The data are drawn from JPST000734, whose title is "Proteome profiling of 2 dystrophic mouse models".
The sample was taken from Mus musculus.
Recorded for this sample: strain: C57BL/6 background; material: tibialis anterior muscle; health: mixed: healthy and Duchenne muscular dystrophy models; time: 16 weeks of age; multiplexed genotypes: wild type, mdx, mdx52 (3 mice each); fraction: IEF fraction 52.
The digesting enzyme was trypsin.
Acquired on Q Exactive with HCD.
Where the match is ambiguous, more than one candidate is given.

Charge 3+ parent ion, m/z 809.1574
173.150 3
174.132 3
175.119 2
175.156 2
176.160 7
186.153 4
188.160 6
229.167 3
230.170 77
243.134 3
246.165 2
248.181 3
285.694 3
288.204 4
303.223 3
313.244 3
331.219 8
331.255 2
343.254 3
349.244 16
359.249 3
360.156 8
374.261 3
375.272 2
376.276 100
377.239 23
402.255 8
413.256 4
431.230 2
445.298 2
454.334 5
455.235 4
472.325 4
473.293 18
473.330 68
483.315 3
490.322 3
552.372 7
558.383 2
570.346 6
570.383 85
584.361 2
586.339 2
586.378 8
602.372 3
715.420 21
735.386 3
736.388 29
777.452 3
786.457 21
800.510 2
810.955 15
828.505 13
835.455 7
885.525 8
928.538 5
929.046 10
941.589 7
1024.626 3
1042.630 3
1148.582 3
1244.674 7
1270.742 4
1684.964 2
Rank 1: (tmt)-TAAIEIITLDK(tmt)P(ox)DPPK(tmt) - 70% or none of these - 30%
Annotation: 230.170 = tag ion; 243.134 = int(IE); 285.694 = y3^2; 303.223 = a1; 331.219 = b1; 359.249 = y1-NH3; 374.261 = a2; 376.276 = y1; 402.255 = b2; 445.298 = a3; 473.293 = b3; 473.330 = y2; 552.372 = y3-H2O; 558.383 = a4; 570.383 = y3; 586.339 = int(DK(tmt)P(ox)); 586.378 = b4; 715.420 = b5; 800.510 = a6; 828.505 = b6; 928.538 = b13^2; 929.046 = b13^2 iso1; 941.589 = b7; 1024.626 = b8-H2O; 1042.630 = b8; 1270.742 = b10